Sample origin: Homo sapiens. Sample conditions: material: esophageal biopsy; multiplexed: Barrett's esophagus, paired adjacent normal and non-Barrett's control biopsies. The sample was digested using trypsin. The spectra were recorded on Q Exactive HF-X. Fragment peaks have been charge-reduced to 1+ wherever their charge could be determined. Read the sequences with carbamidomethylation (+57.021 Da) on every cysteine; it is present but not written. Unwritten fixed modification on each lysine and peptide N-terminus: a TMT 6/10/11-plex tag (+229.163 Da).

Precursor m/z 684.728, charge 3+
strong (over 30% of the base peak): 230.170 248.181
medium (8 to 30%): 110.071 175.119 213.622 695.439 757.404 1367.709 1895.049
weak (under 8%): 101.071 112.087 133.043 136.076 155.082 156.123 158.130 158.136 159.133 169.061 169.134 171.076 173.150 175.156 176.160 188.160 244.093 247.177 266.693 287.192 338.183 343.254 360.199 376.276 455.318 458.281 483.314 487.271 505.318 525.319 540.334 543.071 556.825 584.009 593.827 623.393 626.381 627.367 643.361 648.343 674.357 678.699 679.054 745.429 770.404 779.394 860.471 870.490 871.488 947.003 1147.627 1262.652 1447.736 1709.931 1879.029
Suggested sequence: ISEDKNPDYRK
Reliability: 90%
Mods: only the fixed ones; Molecular formula: C82[13C]12H153N20[15N]3O27; Theoretical neutral mass: 2051.1620 Da; Matched intensity: 22%; Source protein: Junction plakoglobin (JUP, P14923); Species: Homo sapiens; Precursor neutral mass: 2051.162 Da
Peak annotations: 376.276 y1, 266.693 y2^2, 695.439 y3, 1709.931 y10, 343.254 b1, 674.357 b4, 679.054 prec-NH3^3, 112.087 immonium R-NH3, 136.076 immonium Y, 230.170 intact tag